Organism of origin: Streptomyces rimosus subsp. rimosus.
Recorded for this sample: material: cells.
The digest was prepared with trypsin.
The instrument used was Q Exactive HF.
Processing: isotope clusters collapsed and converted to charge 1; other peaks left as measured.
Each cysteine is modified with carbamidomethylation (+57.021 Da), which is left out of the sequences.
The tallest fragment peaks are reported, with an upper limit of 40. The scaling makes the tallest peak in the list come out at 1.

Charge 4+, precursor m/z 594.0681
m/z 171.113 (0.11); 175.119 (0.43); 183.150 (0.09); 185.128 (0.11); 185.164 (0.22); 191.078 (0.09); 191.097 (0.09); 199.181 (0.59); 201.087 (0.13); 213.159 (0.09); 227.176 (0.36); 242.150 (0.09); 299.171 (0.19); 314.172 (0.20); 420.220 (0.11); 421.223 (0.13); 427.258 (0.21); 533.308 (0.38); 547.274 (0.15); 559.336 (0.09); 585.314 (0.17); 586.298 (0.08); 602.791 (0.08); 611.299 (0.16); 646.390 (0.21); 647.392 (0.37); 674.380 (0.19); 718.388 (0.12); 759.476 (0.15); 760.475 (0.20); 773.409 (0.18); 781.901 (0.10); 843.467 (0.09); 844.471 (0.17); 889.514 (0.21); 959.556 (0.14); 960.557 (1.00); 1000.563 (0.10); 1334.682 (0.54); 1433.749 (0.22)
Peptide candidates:
1) VAQLIATNEVLQNFSADDLRR: 90%
Modifications: none | Theoretical neutral mass: 2372.2448 Da | Precursor mass error: -0.6 ppm | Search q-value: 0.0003 | Species: Streptomyces rimosus | Precursor neutral mass: 2372.243 Da
Fragment matches:
175.12	y1
559.34	y4
547.27	y9++
611.30	y10++
1334.68	y11
1433.75	y12
781.90	y13++
171.11	b2
299.17	b3
602.79	y10-NH3++